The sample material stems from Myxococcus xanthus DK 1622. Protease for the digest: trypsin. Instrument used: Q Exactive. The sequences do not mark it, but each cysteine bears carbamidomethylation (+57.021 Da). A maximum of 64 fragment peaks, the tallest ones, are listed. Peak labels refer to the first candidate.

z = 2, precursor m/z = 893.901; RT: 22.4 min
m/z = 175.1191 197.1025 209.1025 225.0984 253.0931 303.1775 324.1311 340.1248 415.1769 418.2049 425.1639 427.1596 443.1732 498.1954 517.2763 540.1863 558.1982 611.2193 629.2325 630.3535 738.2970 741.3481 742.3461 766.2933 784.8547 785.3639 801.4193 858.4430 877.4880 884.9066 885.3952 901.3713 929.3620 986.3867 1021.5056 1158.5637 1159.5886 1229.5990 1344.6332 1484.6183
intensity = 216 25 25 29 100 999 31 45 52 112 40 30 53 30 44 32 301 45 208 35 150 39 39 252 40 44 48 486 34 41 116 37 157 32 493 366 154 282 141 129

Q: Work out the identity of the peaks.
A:
175.1191 → y1
303.1775 → y3
418.2049 → y4
517.2763 → y5
630.3535 → y6
801.4193 → y8
858.4430 → y9
1021.5056 → y10
1158.5637 → y11
1229.5990 → y12
1344.6332 → y13
741.3481 → y14^2
784.8547 → y15^2
443.1732 → b4
558.1982 → b5
629.2325 → b6
766.2933 → b7
929.3620 → b8
986.3867 → b9
1484.6183 → b14
425.1639 → b4-H2O
540.1863 → b5-H2O
611.2193 → b6-H2O
415.1769 → a4
738.2970 → a7
884.9066 → prec-H2O^2
885.3952 → prec-NH3^2
197.1025 → SH-CO internal
209.1025 → AH internal
225.0984 → SH internal
253.0931 → HD internal
324.1311 → HDA internal
340.1248 → SHD internal
427.1596 → SSHD internal

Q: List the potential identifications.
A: MSSHDAHYGGNLVDGAR, near certain

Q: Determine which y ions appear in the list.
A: y1, y3, y4, y5, y6, y8, y9, y10, y11, y12, y13, y14 and y15.

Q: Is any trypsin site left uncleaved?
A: No, none.

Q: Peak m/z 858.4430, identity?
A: The signal at m/z 858.4430 corresponds to y9, namely the last 9 residues (GGNLVDGAR), charge 1+.